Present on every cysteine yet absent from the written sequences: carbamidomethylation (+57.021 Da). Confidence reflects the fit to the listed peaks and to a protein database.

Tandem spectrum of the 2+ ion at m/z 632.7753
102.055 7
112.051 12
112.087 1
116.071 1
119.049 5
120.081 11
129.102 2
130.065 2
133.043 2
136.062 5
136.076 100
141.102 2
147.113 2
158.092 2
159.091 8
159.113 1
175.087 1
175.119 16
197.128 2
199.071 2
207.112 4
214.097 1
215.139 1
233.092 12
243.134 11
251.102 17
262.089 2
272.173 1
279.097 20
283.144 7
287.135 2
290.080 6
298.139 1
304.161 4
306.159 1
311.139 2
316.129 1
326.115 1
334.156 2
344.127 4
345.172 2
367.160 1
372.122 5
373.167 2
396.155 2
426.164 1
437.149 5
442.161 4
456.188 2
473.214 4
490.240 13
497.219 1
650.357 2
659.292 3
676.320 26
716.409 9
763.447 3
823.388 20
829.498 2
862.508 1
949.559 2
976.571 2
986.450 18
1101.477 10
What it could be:
- YDYFWWER | confident, 99%
Modified residues: none | Source protein: Ceramide synthase 2 (CERS2, Q96G23) | Position in protein: 6-13 | Taxon: Homo sapiens | Residues whose order the peaks leave open: none
Ion assignments: 175.12 y1, 304.16 y2, 490.24 y3, 676.32 y4, 823.39 y5, 986.45 y6, 1101.48 y7, 279.10 b2, 442.16 b3, 158.09 y1-NH3, 287.14 y2-NH3, 473.21 y3-NH3, 659.29 y4-NH3, 251.10 a2, 283.14 int YF-CO, 306.16 int FW-CO, 311.14 int YF, 316.13 int WE, 334.16 int FW, 345.17 int WW-CO, 373.17 int WW, 426.16 int DYF, 497.22 int YFW, 102.06 imm E, 112.09 imm R-NH3, 120.08 imm F, 136.08 imm Y, 159.09 imm W

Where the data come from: Material from Homo sapiens was analysed. Conditions of this sample: run type: fraction series; strain: MHCC97H; material: cells; health: hepatocellular carcinoma; method: Q Exactive, data-dependent LC-MS/MS. Fragmentation: HCD.